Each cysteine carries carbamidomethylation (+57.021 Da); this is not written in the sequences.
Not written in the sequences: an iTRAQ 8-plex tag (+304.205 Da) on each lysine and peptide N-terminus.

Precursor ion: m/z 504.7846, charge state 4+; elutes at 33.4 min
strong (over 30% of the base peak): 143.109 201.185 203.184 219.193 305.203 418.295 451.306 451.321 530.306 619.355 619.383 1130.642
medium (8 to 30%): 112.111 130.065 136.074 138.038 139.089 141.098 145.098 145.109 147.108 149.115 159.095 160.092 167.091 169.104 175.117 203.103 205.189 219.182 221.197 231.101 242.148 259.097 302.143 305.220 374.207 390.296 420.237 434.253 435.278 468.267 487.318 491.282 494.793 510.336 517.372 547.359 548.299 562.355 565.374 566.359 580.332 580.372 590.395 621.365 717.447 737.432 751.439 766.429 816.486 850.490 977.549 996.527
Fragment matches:
mz,ion
390.296,a1
418.295,b1
451.321,y1
487.318,b2-H2O
619.383,b3
751.439,y4
766.429,b4
850.490,y5
996.527,b6
Candidate sequences:
#1 LSNFTEAVVDANK - almost certain
Modified residues: only the fixed ones
Elemental formula: C75[13C]14H146N22[15N]2O28
Calculated mass: 2015.1149 Da
Error: -2.8 ppm
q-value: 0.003
Species: Arachis hypogaea
Order taken from the database: S2-N3, T5-E6, A7-V8, D10-N12

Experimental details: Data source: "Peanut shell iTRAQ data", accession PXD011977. Sample species: Arachis hypogaea. The sample: run type: fraction series; material: shell; extract: high-pH reversed-phase peptide fraction; itraq channels: mixed treatment conditions. Protein digestion was performed with trypsin. Tandem mass spectra were obtained on TripleTOF 5600.